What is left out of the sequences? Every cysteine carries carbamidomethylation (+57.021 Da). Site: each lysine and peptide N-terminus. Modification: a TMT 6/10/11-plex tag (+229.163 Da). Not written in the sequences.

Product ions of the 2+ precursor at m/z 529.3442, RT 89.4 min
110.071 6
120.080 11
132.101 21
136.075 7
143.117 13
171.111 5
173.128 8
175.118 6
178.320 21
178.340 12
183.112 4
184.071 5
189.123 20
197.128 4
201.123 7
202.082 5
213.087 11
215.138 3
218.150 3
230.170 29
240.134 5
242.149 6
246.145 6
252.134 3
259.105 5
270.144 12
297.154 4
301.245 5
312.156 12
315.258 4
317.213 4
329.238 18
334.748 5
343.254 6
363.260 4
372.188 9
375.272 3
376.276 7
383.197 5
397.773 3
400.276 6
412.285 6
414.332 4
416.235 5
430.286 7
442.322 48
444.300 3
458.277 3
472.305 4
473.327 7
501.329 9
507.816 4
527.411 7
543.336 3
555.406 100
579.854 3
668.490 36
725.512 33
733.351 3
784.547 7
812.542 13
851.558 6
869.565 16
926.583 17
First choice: VLILGSGGL
Chance of being right: 99%
Mods: only the fixed ones
Formula: C46[13C]4H89N10[15N]O13
Calculated mass: 1056.6746 Da
Mass error: -0.7 ppm
Bond coverage: 8 of 8
Measured neutral mass: 1056.674 Da
Specificity: one end was not made by the enzyme
Order not fixed by the main ion series: none
What each peak is: 132.101 [y1], 171.111 [y2-18], 184.071 [internal-GSG-18], 189.123 [y2], 202.082 [internal-GSG], 230.170 [cleaved tag], 246.145 [y3], 259.105 [internal-GSGG], 301.245 [a1], 329.238 [b1], 372.188 [y5-18], 414.332 [a2], 442.322 [b2], 527.411 [a3], 555.406 [b3], 668.490 [b4], 725.512 [b5], 784.547 [a6], 812.542 [b6], 851.558 [b7-18], 869.565 [b7], 926.583 [b8]

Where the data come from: Source species: Homo sapiens. Experimental condition: material: cultured cells. The digestion used trypsin. Acquisition details: instrument Orbitrap Fusion Lumos, fragmentation HCD.